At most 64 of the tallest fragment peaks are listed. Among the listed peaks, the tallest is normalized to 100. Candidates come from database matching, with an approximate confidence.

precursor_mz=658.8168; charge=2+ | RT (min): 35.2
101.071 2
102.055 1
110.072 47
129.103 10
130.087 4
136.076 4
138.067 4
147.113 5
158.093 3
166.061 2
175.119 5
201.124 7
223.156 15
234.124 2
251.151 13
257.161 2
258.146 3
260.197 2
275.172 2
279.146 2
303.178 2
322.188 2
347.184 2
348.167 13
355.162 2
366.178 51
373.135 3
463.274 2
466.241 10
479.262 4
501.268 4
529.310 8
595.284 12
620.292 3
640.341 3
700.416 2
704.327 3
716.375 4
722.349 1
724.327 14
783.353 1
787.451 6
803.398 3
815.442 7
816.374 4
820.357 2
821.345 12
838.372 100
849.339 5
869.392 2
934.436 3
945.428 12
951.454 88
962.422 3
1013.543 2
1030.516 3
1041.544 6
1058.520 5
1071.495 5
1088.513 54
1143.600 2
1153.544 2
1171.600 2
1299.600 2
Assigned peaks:
ion	m/z
imm E	102.055
imm H	110.072
imm Y	136.076
y1-NH3	158.093
y1	175.119
a2	201.124
internal LH-CO	223.156
internal LH	251.151
y3	303.178
b3-H2O	348.167
b3	366.178
internal NEE	373.135
y4	466.241
b4	479.262
y5	595.284
b6	722.349
y6	724.327
y7-H2O	820.357
y7-NH3	821.345
y7	838.372
y8-NH3	934.436
y8	951.454
y9-NH3	1071.495
y9	1088.513
Call: DLHINEEYAGR (0.99)
Matched intensity: 77%
Backbone bonds with an ion: 8 of 10
Protein match: Component of SufBCD complex, ATP-binding component of ABC superfamily (sufC, A0A0B7GTI4)

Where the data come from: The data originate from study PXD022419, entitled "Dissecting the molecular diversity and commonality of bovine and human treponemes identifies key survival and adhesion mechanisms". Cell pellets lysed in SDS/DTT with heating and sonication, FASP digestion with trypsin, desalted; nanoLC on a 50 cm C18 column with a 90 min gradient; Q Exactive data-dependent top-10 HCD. Conditions of this sample: organism: Treponema phagedenis; material: cell pellet. Digestion of the proteins employed trypsin. Acquisition instrument: Q Exactive.